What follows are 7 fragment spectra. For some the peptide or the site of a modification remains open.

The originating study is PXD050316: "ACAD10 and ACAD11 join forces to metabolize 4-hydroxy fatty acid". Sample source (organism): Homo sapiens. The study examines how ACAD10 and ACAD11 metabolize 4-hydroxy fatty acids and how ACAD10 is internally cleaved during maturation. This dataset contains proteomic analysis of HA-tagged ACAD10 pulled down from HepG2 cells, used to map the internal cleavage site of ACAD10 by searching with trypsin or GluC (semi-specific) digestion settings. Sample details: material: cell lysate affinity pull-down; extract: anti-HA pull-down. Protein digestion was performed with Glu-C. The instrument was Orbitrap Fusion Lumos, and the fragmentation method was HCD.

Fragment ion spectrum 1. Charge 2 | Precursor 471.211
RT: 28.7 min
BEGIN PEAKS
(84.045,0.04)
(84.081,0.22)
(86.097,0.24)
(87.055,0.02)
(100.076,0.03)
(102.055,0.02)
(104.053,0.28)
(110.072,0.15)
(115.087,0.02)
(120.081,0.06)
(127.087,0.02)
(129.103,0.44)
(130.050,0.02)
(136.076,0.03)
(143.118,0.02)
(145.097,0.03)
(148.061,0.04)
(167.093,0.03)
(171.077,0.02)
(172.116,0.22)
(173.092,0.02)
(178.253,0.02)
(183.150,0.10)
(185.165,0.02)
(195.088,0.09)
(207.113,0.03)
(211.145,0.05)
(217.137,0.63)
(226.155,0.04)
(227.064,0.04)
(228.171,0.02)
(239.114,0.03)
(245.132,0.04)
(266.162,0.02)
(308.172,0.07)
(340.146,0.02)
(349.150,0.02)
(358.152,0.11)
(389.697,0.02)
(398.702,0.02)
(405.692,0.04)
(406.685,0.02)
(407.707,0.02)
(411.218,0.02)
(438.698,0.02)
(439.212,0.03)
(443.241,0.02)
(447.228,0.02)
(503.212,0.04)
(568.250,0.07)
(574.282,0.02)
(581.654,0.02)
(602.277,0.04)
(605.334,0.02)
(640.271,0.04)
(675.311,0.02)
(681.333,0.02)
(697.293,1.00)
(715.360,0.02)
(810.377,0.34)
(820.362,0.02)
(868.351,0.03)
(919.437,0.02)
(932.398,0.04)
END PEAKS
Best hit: MIGHYLGE plus a sodium ion in place of a proton (+21.982 Da), site not determined (90%)
Annotated peaks:
L/I immonium	86.097
M immonium	104.053
H immonium	110.072
Y immonium	136.076
int GH-CO	167.093
int GH	195.088
a(2)	217.137
y(2)	227.064
b(2)	245.132
int IGH	308.172
y(3)	340.146
y(6)²⁺	349.150
int GHY	358.152
y(7)²⁺	405.692
a(4)	411.218
b(4)	439.212
y(4)	503.212
a(5)	574.282
b(5)	602.277
y(5)	640.271
y(6)	697.293
b(6)	715.360
y(7)	810.377

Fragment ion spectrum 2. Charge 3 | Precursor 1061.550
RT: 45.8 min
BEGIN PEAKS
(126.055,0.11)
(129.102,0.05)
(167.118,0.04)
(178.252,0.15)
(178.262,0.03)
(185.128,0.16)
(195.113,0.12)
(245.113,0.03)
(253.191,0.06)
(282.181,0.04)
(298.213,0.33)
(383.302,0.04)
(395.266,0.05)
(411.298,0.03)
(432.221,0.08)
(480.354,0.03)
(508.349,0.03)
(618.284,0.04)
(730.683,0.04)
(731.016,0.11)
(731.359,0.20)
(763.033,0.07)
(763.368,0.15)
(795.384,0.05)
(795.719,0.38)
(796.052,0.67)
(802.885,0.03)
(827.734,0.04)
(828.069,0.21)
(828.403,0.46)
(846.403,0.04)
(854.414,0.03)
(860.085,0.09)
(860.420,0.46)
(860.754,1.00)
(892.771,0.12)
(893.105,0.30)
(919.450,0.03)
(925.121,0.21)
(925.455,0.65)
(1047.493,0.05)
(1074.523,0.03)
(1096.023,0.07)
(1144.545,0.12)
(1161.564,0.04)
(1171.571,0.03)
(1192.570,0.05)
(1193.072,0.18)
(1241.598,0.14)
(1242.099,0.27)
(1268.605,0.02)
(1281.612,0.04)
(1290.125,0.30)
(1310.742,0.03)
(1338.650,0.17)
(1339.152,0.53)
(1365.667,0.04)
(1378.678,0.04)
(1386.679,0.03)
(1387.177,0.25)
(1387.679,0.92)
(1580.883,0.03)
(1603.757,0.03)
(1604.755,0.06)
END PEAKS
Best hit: unknown

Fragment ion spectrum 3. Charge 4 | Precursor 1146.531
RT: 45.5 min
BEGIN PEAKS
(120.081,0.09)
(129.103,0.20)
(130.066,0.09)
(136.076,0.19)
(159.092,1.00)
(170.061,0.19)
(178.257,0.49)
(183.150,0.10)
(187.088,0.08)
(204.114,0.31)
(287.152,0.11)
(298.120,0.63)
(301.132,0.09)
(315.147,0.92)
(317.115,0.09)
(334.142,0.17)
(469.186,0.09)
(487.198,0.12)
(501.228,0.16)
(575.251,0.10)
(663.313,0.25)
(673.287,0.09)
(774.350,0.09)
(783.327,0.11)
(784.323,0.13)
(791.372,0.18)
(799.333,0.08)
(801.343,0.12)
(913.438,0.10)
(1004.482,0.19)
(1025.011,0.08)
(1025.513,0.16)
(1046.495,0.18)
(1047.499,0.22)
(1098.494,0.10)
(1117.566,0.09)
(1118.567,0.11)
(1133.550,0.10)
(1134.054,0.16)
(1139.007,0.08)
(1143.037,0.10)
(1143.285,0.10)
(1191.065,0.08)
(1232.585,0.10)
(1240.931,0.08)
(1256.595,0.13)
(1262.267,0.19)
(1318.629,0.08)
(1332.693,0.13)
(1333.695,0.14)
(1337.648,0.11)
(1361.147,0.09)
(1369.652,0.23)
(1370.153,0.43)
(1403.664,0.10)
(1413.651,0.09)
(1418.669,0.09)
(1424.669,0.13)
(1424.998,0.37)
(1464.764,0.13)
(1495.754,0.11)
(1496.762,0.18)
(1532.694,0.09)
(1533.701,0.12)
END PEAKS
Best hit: WQWN(deam)GQPAENYKNTQPIM(ox)NTNGSYFVYSKLNVQKSNWE at M+2 (70%); alternatively WQWNGQPAENYKNTQPIM(ox)NTN(deam)GSYFVYSKLNVQKSNWE at M+2 (10%); alternatively another sequence or form (20%)
Annotated peaks (first sequence):
F immonium	120.081
Y immonium	136.076
W immonium	159.092
a(2)	287.152
b(2)-NH3	298.120
int NW	301.132
b(2)	315.147
y(2)	334.142
int QWN(deam)G	487.198
b(3)	501.228
int PAENY	575.251
y(5)	663.313
y(6)-NH3	774.350
b(6)-H2O	783.327
y(6)	791.372
b(6)	801.343
y(8)	1004.482
y(17)²⁺	1025.011
y(17)²⁺ M+1	1025.513
y(9)	1117.566
y(9) M+1	1118.567
y(11)	1332.693
y(11) M+1	1333.695
y(12)	1495.754
y(12) M+1	1496.762

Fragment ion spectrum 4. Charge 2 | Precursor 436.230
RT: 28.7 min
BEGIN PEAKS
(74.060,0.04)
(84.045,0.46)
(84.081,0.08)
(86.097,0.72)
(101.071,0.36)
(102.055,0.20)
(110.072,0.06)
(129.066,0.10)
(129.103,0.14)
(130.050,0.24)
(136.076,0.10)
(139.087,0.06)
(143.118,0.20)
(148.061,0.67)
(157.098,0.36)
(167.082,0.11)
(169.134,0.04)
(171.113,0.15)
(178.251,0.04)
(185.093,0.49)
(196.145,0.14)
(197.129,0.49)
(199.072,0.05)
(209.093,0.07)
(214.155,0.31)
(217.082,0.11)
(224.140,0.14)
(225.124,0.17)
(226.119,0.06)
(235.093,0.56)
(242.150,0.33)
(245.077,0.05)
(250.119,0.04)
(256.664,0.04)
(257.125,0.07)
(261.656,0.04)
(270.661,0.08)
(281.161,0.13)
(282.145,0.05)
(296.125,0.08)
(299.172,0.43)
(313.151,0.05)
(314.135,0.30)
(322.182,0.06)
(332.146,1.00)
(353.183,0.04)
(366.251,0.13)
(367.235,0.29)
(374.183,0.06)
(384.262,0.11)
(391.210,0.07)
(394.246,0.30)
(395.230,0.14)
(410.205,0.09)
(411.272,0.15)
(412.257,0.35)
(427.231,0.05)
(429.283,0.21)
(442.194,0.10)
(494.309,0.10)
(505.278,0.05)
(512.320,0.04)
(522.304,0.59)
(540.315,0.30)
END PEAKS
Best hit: QLGLQPSE (99%)
Annotated peaks:
E-H2O immonium	84.045
L/I immonium	86.097
a(1)	101.071
E immonium	102.055
y(1)-H2O	130.050
int LG-CO	143.118
y(1)	148.061
int PS-CO	157.098
int PS-H2O	167.082
int LG	171.113
int PS	185.093
a(2)	214.155
y(2)-H2O	217.082
b(2)-H2O	224.140
b(2)-NH3	225.124
int QP	226.119
y(2)	235.093
b(2)	242.150
b(3)-H2O	281.161
b(3)-NH3	282.145
b(3)	299.172
int QPS	313.151
y(3)-H2O	314.135
y(3)	332.146
a(4)	384.262
b(4)-H2O	394.246
b(4)-NH3	395.230
b(4)	412.257
y(4)-H2O	442.194
a(5)	512.320
b(5)-H2O	522.304
b(5)	540.315

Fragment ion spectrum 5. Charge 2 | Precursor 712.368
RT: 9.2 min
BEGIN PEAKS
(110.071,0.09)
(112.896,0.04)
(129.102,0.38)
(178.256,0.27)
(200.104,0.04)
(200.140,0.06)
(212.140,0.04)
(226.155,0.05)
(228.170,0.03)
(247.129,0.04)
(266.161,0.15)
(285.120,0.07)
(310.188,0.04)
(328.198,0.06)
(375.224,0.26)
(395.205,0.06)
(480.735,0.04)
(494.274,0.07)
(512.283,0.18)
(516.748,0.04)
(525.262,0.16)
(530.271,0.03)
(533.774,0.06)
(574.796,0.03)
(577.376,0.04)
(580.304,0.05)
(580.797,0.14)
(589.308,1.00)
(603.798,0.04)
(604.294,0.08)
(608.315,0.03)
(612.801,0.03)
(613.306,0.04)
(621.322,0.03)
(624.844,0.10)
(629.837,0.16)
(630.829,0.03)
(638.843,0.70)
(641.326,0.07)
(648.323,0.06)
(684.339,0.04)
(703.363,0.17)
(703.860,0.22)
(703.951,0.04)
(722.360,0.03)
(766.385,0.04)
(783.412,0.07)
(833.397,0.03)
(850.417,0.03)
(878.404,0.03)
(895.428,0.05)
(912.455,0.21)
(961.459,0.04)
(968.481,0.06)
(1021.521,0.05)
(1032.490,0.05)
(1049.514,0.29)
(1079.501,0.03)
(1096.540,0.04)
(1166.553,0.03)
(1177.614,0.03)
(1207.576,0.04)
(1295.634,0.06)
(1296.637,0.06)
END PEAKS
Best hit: KAQQNNVEHKVE (99%)
Annotated peaks:
H immonium	110.071
int AQ	200.104
b(2)	200.140
int KV	228.170
y(2)	247.129
int HK	266.161
b(3)-H2O	310.188
b(3)	328.198
y(3)	375.224
int EHK	395.205
y(4)-H2O	494.274
y(4)	512.283
b(9)-NH3²⁺	516.748
b(9)²⁺	525.262
b(10)-H2O²⁺	580.304
b(10)-NH3²⁺	580.797
b(10)²⁺	589.308
y(10)-H2O²⁺	603.798
y(10)-NH3²⁺	604.294
y(10)²⁺	612.801
y(10)²⁺ M+1	613.306
b(11)-H2O²⁺	629.837
b(11)²⁺	638.843
y(5)	641.326
y(11)²⁺	648.323
b(6)	684.339
prec-H2O²⁺	703.363
prec-NH3²⁺	703.860
b(7)-NH3	766.385
b(7)	783.412
b(8)-NH3	895.428
b(8)	912.455
y(8)	968.481
a(9)	1021.521
b(9)-NH3	1032.490
b(9)	1049.514
y(9)	1096.540
b(10)	1177.614
y(10)-NH3	1207.576
y(11)	1295.634
y(11) M+1	1296.637

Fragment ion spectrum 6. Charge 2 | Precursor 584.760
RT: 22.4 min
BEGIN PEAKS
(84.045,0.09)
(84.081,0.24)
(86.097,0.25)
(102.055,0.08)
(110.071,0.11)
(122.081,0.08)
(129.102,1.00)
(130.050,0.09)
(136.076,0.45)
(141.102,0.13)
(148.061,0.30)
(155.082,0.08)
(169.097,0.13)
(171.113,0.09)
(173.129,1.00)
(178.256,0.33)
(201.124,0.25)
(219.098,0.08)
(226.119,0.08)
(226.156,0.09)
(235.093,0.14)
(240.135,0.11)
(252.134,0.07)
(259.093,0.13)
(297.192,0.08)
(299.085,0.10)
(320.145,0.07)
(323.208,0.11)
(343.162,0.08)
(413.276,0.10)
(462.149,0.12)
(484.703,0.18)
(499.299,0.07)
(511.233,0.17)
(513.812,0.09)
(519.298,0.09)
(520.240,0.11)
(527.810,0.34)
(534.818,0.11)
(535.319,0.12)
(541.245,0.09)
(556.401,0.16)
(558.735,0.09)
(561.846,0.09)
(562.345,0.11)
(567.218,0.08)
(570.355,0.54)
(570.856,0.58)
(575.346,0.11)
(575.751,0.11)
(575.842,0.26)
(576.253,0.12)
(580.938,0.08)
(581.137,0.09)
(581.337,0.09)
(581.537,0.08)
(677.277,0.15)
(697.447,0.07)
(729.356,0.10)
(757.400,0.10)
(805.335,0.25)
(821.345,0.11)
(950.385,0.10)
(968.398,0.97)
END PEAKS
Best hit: SLYQSKYEE plus a sodium ion in place of a proton (+21.982 Da), site not determined (90%)
Annotated peaks:
E-H2O immonium	84.045
K-NH3 immonium	84.081
L/I immonium	86.097
E immonium	102.055
y(1)-H2O	130.050
Y immonium	136.076
y(1)	148.061
a(2)	173.129
b(2)	201.124
y(2)	299.085
y(3)	462.149
y(7)²⁺	484.703
b(8)²⁺	511.233
y(8)²⁺	541.245
prec-H2O²⁺	575.751
prec-NH3²⁺	576.253
y(5)	677.277
y(6)	805.335
y(7)-H2O	950.385
y(7)	968.398

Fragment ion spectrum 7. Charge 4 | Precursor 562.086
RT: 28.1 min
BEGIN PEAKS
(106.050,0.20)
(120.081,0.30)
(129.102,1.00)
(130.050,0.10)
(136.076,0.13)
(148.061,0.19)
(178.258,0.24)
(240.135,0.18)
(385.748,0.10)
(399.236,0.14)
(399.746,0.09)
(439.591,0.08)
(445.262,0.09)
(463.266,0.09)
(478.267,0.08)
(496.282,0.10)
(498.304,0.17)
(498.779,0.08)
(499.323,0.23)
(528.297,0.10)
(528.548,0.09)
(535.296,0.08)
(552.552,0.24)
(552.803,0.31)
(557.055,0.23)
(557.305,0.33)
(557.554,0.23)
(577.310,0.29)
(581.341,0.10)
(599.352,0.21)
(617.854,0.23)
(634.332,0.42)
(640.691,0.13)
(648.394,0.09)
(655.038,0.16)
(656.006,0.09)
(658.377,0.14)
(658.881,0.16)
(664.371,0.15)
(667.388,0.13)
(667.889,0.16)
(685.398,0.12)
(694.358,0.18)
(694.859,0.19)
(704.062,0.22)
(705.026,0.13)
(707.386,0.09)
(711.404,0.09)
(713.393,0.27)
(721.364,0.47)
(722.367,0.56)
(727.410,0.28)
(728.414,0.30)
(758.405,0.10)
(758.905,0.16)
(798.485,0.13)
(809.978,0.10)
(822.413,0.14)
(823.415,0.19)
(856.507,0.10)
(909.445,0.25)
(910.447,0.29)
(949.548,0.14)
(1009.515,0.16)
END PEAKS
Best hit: KRDTLALLQKQPPQQPAAKI at M+1 (90%)
Annotated peaks:
b(7)²⁺	399.746
y(12)³⁺	445.262
y(5)	499.323
b(11)²⁺	648.394
y(12)²⁺	667.388
y(12)²⁺ M+1	667.889
b(6)	685.398
b(7)	798.485
y(9)	949.548